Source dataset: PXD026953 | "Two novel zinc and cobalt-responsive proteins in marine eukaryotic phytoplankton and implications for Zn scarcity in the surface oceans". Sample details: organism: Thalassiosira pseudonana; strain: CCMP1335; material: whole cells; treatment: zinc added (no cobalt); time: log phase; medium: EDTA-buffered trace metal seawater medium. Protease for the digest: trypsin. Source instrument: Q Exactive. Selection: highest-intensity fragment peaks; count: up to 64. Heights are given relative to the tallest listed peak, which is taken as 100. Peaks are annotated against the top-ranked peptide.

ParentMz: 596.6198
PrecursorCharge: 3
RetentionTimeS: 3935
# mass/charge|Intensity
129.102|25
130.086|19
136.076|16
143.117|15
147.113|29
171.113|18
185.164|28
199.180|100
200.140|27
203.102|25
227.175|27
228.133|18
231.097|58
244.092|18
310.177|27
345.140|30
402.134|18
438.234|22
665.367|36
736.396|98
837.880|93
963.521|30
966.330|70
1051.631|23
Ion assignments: y1 +K = 147.11, y2 +Y = 310.18, y4 +GA = 438.23, y8 = 736.40, y17²⁺ = 837.88, b2 +IG = 171.11, y1-H2O = 129.10, y1-NH3 = 130.09, a2 = 143.12, internal GIG = 228.13, immonium Y = 136.08
Likeliest peptide: IGQNGPHTSC(cam)GAGIGAYK (0.90)
Formula: C75H118N24O25S | Theoretical neutral mass: 1786.8421 Da | Share of listed intensity explained: 44% | Backbone bonds with an ion: 6 of 17 | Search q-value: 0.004 | From protein: Limiting CO2-inducible protein B/C beta carbonyic anhydrase domain-containing protein (THAPSDRAFT_1093, B8BPY6) | Position in protein: 206-223